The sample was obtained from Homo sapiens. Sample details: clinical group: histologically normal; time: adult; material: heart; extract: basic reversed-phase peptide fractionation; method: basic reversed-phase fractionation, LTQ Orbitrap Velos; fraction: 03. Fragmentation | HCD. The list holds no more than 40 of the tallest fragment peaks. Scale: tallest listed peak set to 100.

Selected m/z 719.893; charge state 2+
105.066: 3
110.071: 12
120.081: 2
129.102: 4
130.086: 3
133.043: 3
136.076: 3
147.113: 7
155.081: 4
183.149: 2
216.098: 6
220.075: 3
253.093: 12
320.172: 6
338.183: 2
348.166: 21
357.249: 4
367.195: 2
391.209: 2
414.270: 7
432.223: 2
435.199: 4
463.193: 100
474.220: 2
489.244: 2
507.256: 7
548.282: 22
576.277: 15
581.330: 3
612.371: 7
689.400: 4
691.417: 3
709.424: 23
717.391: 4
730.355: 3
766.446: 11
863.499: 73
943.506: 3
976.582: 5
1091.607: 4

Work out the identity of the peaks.
147.113 = y1 +K, 357.249 = y3 +PI, 414.270 = y4 +G, 612.371 = y6 +PT, 709.424 = y7 +P, 766.446 = y8 +G, 863.499 = y9 +P, 976.582 = y10 +I, 1091.607 = y11 +D, 348.166 = b3 +[Gln->pyro-Glu]-QVH, 463.193 = b4 +D, 576.277 = b5 +I, 730.355 = b7 +PG, 129.102 = y1-H2O, 130.086 = y1-NH3, 691.417 = y7-H2O, 320.172 = a3, 435.199 = a4, 548.282 = a5, 155.081 = int. PG, 253.093 = int. HD, 507.256 = int. PGPPTG, 110.071 = H immonium

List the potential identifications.
[Gln->pyro-Glu]-QVHDIPGPPTGPIK (0.99)

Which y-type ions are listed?
y1, y3, y4, y6, y7, y8, y9, y10 and y11.

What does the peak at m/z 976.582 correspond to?
Peak at m/z 976.582, assigned y10: the last 10 residues (IPGPPTGPIK), charge 1+.

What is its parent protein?
Titin (TTN, Q8WZ42), residues 22081 to 22094.